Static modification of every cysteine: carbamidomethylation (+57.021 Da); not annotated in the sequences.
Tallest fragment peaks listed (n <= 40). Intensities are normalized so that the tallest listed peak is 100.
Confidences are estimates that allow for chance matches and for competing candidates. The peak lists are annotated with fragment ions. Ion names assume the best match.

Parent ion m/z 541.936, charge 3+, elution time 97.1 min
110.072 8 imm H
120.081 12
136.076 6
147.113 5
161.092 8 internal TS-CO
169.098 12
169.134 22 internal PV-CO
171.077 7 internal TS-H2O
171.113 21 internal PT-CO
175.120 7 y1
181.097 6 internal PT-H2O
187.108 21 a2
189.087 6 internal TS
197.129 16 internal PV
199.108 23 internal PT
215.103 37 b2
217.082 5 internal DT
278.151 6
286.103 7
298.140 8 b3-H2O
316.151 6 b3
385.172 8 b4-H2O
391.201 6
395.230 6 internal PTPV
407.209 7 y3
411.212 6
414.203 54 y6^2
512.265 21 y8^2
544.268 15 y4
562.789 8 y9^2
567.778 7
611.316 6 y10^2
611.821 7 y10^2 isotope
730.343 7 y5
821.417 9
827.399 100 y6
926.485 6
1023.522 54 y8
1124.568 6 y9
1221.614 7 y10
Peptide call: VDTSPTPVPWHTMR 0.99
Modified residues: none | Elemental formula: C72H110N20O21S | Share of listed intensity explained: 86% | Backbone bonds with an ion: 10 of 13 | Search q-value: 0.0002 | Protein: NADH dehydrogenase [ubiquinone] 1 beta subcomplex subunit 8, mitochondrial (NDUFB8, Q5ZJW2) | Position in protein: 122-135 | Organism: Gallus gallus | Precursor neutral mass: 1622.786 Da | Residues whose order the peaks leave open: V1-D2, P7-V8, T12-M13

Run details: Conditions of this sample: organism: Gallus gallus; fraction: high-pH fraction 7. Protein digestion was performed with trypsin. Which instrument and fragmentation? Q Exactive and HCD.